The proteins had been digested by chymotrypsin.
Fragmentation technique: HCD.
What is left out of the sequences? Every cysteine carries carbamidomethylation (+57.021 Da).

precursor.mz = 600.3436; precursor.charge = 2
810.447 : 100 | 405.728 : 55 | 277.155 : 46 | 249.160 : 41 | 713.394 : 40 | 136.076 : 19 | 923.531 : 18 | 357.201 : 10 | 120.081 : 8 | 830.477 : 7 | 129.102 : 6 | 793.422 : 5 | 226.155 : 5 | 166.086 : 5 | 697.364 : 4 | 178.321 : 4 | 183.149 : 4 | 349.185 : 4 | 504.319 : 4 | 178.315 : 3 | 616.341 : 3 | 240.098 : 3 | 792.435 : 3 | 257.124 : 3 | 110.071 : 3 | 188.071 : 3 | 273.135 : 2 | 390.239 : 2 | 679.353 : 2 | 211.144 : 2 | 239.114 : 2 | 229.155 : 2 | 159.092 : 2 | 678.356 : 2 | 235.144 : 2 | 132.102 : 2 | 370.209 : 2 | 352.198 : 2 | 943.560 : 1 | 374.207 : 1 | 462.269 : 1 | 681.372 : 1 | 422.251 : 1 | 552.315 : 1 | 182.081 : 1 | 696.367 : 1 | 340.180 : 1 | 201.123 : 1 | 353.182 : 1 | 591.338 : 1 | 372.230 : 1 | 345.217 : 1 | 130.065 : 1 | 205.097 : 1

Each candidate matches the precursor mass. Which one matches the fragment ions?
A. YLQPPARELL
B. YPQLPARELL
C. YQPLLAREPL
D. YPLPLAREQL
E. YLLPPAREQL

Chosen: E (YLLPPAREQL). Per candidate, the matched b and y ions number 4 for A, 1 for B, 2 for C, 3 for D and 10 for E.

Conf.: high
Fragment ions: y1 = 132.102; y5 = 616.341; y6 = 713.394; y6^2+ = 357.201; y7 = 810.447; y7^2+ = 405.728; y8 = 923.531; y8^2+ = 462.269; b2 = 277.155; b3 = 390.239; y6-NH3 = 696.367; y7-H2O = 792.435; y7-NH3 = 793.422; b3-H2O = 372.230; a2 = 249.160; precursor-H2O^2+ = 591.338; internal LP-CO = 183.149; internal LP = 211.144; internal PPAR = 422.251; internal PPAREQ = 679.353; imm. Y = 136.076